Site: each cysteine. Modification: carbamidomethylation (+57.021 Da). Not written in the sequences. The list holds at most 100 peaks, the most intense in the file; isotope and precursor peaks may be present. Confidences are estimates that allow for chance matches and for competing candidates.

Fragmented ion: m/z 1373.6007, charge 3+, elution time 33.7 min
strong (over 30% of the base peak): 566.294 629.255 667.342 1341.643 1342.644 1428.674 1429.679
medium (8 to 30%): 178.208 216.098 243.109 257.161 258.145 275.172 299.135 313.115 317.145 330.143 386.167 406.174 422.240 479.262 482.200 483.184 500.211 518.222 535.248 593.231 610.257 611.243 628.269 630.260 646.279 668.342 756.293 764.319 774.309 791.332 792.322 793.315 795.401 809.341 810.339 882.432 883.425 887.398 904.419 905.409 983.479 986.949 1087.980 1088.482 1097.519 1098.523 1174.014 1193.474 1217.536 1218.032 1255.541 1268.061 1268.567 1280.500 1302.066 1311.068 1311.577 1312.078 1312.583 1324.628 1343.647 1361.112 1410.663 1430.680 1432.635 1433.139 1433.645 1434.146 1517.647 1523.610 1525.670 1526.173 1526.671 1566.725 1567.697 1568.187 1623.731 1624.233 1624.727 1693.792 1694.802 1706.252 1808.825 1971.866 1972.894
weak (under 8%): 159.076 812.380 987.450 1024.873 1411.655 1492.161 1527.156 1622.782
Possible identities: {"TGGTSNQYLM[Oxidation]ADGSVSTSTASDYDAGHSPFNTSQTSGFQK": "99%"}
Molecular formula: C171H256N48O69S
Intensity explained: 70%
Backbone bonds with an ion: 23 of 39
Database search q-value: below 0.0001
From protein: Putative tail fiber protein gp53-like C-terminal domain-containing protein (Fjoh_2057, A5FI81)
Organism: Flavobacterium johnsoniae
Assignments: 275.172 = y2 +QK; 422.240 = y3 +F; 479.262 = y4 +G; 566.294 = y5 +S; 667.342 = y6 +T; 795.401 = y7 +Q; 882.432 = y8 +S; 983.479 = y9 +T; 1097.519 = y10 +N; 1341.643 = y12 +PF; 1428.674 = y13 +S; 1693.792 = y16 +AGH; 1808.825 = y17 +D; 1971.866 = y18 +Y; 1311.068 = y25(2+); 1432.635 = y28(2+) +GSV; 1525.670 = y30(2+) +AD; 159.076 = b2 +TG; 216.098 = b3 +G; 317.145 = b4 +T; 518.222 = b6 +SN; 646.279 = b7 +Q; 809.341 = b8 +Y; 257.161 = y2-18; 258.145 = y2-17; 1324.628 = y12-17; 1410.663 = y13-18; 1302.066 = y25-18(2+); 299.135 = b4-18; 386.167 = b5-18; 500.211 = b6-18; 628.269 = b7-18; 629.255 = b7-17; 791.332 = b8-18; 792.322 = b8-17; 904.419 = b9-18; 905.409 = b9-17; 243.109 = internal NQ; 330.143 = internal SNQ; 406.174 = internal NQY; 630.260 = b7-17+i; 668.342 = y6+i; 810.339 = b8+i; 1098.523 = y10+i; 1311.577 = y25(2+)+i; 1312.078 = y25(2+)+2i; 1312.583 = y25(2+)+3i; 1342.644 = y12+i; 1343.647 = y12+2i; 1411.655 = y13-18+i; 1429.679 = y13+i; 1430.680 = y13+2i; 1433.139 = y28(2+)+i; 1433.645 = y28(2+)+2i; 1434.146 = y28(2+)+3i; 1526.173 = y30(2+)+i; 1526.671 = y30(2+)+2i; 1694.802 = y16+i

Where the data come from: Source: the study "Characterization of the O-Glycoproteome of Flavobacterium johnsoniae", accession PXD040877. The specimen is from Flavobacterium johnsoniae UW101. Conditions of this sample: strain: UW101; extract: SDS-PAGE gel bands, trypsin digest. Peptides were generated by digestion with trypsin. Spectrometer: Orbitrap Fusion Lumos.